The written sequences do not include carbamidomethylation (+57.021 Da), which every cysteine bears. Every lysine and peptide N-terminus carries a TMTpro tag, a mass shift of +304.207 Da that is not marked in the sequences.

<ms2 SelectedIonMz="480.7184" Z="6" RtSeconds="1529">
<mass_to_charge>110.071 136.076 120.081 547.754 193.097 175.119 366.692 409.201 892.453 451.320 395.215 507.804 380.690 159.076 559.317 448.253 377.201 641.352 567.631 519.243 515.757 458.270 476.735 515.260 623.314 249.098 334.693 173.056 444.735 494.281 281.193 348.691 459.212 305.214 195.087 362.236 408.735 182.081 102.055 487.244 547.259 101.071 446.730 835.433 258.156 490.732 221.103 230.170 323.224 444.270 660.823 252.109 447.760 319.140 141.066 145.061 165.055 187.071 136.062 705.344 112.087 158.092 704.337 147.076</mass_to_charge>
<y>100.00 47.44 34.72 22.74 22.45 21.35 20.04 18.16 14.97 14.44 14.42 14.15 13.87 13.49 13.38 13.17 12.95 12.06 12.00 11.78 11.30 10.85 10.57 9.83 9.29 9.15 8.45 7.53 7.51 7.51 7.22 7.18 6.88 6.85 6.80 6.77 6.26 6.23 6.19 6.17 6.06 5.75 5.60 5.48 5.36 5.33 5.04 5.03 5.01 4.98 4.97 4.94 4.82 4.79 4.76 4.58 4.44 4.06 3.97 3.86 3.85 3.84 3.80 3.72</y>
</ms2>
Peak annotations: immonium H at 110.07, immonium R-NH3 at 112.09, immonium F at 120.08, immonium Y at 136.08, int. AS-H2O at 141.07, int. SG at 145.06, y1-NH3 at 158.09, int. AS at 159.08, int. GD at 173.06, y1 at 175.12, int. DA at 187.07, int. GH at 195.09, int. GGH at 252.11, y2-CH4SO at 258.16, tag ion at 305.21, b1 at 362.24, b5++ at 380.69, y3-CH4SO at 395.22, b6++ at 409.20, y3 at 459.21, b7++ at 490.73, y4-CH4SO at 494.28, y9-CH4SO++ at 515.26, y9-CH4SO++ M+1 at 515.76, b8++ at 519.24, y9++ at 547.26, b9++ at 547.75, b4-CH4SO at 559.32, b4 at 623.31, y5-CH4SO at 641.35, y5 at 705.34, y7-CH4SO at 835.43, y8-CH4SO at 892.45
Best hit: GM(ox)GGHGYGGAGDASSGFHGGHFVHM(ox)R
Confidence: highly likely, 90%
Modified residues: oxidation on M2 and oxidation on M25
Formula: C116[13C]7H176N38[15N]2O37S2
Mass error: -2.4 ppm
Protein match: Heterogeneous nuclear ribonucleoprotein H3 (HNRNPH3, P31942)
Taxon: Homo sapiens
Order taken from the database: M2-G4, A10-F17, H18-H21, F22-V23, H24-M25

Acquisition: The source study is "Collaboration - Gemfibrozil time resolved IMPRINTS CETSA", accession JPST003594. Sample: Homo sapiens. Experimental condition: strain: PC3; fraction: 7. Protease used: trypsin. The mass spectrometer used was Q Exactive, with HCD as the fragmentation method.